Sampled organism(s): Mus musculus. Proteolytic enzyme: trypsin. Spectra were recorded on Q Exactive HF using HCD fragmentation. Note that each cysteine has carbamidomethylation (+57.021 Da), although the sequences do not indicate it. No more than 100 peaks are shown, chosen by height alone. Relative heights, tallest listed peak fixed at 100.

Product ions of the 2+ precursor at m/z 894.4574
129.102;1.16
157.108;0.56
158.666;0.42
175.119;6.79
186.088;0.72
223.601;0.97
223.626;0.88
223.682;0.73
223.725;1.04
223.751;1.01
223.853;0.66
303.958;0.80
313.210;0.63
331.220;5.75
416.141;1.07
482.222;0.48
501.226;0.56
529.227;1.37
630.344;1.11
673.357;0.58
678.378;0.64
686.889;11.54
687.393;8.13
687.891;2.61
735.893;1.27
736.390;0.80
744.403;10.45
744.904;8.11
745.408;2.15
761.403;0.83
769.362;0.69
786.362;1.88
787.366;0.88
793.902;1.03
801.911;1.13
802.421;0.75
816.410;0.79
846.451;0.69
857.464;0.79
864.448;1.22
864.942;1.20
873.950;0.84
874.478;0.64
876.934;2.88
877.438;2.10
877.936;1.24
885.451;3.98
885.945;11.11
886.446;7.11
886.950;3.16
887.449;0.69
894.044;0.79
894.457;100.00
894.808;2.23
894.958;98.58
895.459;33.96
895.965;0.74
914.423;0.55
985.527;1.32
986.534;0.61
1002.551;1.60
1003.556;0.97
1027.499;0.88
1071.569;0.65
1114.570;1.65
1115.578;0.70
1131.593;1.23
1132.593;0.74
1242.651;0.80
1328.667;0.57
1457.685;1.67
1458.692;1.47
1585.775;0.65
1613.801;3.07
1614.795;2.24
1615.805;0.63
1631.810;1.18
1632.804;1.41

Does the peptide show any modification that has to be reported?
No, none to report.

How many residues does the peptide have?
15 residues in total.

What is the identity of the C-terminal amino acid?
It is arginine (R).

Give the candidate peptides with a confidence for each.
{"GQDDLKEQLAMVERR": "99%"}

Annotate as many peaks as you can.
y1 = 175.119; y2 = 331.220; y6 = 761.403; y7 = 874.478; y8 = 1002.551; y9 = 1131.593; y10++ = 630.344; y11++ = 686.889; y12++ = 744.403; y13++ = 801.911; b2 = 186.088; b4 = 416.141; b5 = 529.227; b7 = 786.362; b8 = 914.423; b9 = 1027.499; b12 = 1328.667; b13 = 1457.685; b14 = 1613.801; y1-H2O = 157.108; y2-H2O = 313.210; y5-NH3 = 673.357; y7-NH3 = 857.464; y8-NH3 = 985.527; y9-NH3 = 1114.570; y10-NH3 = 1242.651; y11-NH3++ = 678.378; y12-NH3++ = 735.893; y13-NH3 = 1585.775; a5 = 501.226; prec-H2O++ = 885.451; prec-NH3++ = 885.945; prec++ = 894.457; y11++ M+1 = 687.393; y11++ M+2 = 687.891; y12-NH3++ M+1 = 736.390; y12++ M+1 = 744.904; y12++ M+2 = 745.408; b7 M+1 = 787.366; prec-NH3++ M+1 = 886.446; prec-NH3++ M+2 = 886.950; prec-NH3++ M+3 = 887.449; prec++ M+1 = 894.958; prec++ M+2 = 895.459; prec++ M+3 = 895.965; y8-NH3 M+1 = 986.534; y8 M+1 = 1003.556; y9-NH3 M+1 = 1115.578; y9 M+1 = 1132.593; b13 M+1 = 1458.692; b14 M+1 = 1614.795; b14 M+2 = 1615.805

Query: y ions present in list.
y1, y2, y6, y7, y8, y9, y10, y11, y12 and y13.

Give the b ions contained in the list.
b2, b4, b5, b7, b8, b9, b12, b13 and b14.